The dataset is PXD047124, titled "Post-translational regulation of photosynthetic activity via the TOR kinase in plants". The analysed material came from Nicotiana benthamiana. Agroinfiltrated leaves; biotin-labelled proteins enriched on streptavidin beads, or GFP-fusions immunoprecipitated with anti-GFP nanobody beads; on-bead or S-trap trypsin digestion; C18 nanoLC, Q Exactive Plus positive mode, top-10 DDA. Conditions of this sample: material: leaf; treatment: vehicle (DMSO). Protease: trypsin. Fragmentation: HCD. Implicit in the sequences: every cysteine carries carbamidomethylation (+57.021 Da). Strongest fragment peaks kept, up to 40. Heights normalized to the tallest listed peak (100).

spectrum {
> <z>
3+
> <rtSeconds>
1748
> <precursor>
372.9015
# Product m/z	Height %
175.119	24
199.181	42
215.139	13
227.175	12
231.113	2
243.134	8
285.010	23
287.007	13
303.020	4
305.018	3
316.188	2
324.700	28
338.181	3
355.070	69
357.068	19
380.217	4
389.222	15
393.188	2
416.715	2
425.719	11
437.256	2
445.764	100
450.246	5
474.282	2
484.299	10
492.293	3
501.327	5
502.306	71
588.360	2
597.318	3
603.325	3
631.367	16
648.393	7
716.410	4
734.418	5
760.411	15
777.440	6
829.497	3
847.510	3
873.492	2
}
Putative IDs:
#1 ILLEFGLRR - moderate
#2 LLLEFGLRR - very low
Labelled peaks, assuming the first: [(175.119, "y(1)"), (501.327, "y(4)"), (648.393, "y(5)"), (324.700, "y(5)++"), (777.440, "y(6)"), (389.222, "y(6)++"), (445.764, "y(7)++"), (502.306, "y(8)++"), (227.175, "b(2)"), (484.299, "y(4)-NH3"), (631.367, "y(5)-NH3"), (316.188, "y(5)-NH3++"), (760.411, "y(6)-NH3"), (380.217, "y(6)-H2O++"), (873.492, "y(7)-NH3"), (199.181, "a(2)"), (215.139, "LE-CO internal"), (243.134, "LE internal"), (474.282, "FGLR internal")]